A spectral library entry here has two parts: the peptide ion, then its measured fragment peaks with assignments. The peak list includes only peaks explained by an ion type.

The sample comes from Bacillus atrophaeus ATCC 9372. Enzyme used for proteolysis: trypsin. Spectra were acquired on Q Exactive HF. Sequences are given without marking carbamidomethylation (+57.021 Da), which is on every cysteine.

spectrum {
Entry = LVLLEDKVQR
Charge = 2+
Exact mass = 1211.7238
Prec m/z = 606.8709
      m/z    I(rel) assignment
1000.5768        82       y_8
 887.4921        70       y_7
 774.4089        78       y_6
 757.3882         4    y_6-17
 645.3658        32       y_5
 550.3270        15     y_9^2
 530.3407        30       y_4
 500.7918        79     y_8^2
 444.2515        30     y_7^2
 439.3253         4       b_4
 402.2449        12       y_3
 387.7094         5     y_6^2
 378.7035         9  y_6-18^2
 356.2191         7  int(LLE)
 326.2434        34       b_3
 323.1896         4     y_5^2
 303.1766        10       y_2
 227.1744        11   int(LL)
 213.1591       100       b_2
 199.1800        22 int(LL-28)
 185.1645        80       a_2
 175.1187        18       y_1
 101.0708         3 immonium Q
  86.0968        69 immonium L/I
  84.0813        10 immonium K-17
}
Conf.: confident

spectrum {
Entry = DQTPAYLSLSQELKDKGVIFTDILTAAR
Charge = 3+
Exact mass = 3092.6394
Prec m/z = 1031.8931
      m/z    I(rel) assignment
1647.9382         6      y_15
1520.8522        10    y_14+i
1519.8448         9      y_14
1425.8044        13    y_26^2
1404.8051        15      y_13
1375.2635       100    y_25^2
1366.2437         5 y_25-18^2
1338.6987        10    b_24^2
1326.7288        13    y_24^2
1291.2173        21    y_23^2
1276.7261        28      y_12
1219.7052         7      y_11
1209.6829        40    y_22^2
1153.1451        42    y_21^2
1144.6367         5 y_21-17^2
1120.6338        34      y_10
1109.6276        13    y_20^2
1053.0797        16    y_19^2
1026.2225         7 precursor-17^3
1025.8680         8 precursor-18^3
1009.5774        10    y_18^2
1007.5475        41       y_9
 989.4947         6       b_9
 950.8594         9    y_26^3
 917.1777        38    y_25^3
 881.0165         7    y_16^2
 871.9980         7 y_16-18^2
 860.4786        17       y_8
 789.3835         5       b_7
 771.3715         5    b_7-18
 759.4359         6       y_7
 702.9216         5    y_13^2
 644.4089        19       y_6
 531.3270         5       y_5
 445.2463         7 int(PAYL)
 418.2437         6       y_4
 417.2486         6 int(GVIF)
 345.1395        30       b_3
 332.1597        19  int(PAY)
 328.1131         7    b_3-17
 327.1301         8    b_3-18
 270.1440         5  int(TPA)
 258.1072        10   int(QE)
 252.1318         5 int(TPA-18)
 244.0919        82       b_2
 227.0657        12    b_2-17
 216.0978         6       a_2
}
Conf.: probable